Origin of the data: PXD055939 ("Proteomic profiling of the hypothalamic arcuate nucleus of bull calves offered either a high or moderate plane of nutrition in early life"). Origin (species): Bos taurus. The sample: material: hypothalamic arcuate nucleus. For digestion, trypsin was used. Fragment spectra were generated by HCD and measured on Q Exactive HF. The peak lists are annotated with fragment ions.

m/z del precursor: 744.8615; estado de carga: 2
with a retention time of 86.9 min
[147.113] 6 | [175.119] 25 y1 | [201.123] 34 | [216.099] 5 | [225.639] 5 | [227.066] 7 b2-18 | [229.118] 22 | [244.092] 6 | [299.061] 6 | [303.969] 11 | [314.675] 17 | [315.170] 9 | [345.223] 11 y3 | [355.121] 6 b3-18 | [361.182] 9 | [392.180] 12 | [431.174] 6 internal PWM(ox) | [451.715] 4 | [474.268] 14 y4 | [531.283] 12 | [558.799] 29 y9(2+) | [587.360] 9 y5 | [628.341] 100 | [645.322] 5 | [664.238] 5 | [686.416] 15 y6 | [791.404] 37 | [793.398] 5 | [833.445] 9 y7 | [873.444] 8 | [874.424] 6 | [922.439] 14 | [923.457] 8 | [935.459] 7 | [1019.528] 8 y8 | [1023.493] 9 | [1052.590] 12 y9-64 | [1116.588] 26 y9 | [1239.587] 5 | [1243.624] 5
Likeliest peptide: EDQPWM(ox)VIEGIR
Probability: 99%
Other contenders: none
Modifications: oxidation on M6
Chemical formula: C65H101N17O21S
Precursor error: +0.4 ppm
Bonds covered: 8 of 11
Taxon: Bos taurus
Precursor neutral mass: 1487.708 Da
Further peaks fit a co-eluting peptide: DLYANTVLSGGTTM(ox)YPGIADR, 3+, precursor 744.36. Ions: b2 = 229.118; y3 = 361.182; b3 = 392.180; y6 = 628.341; y7 = 791.404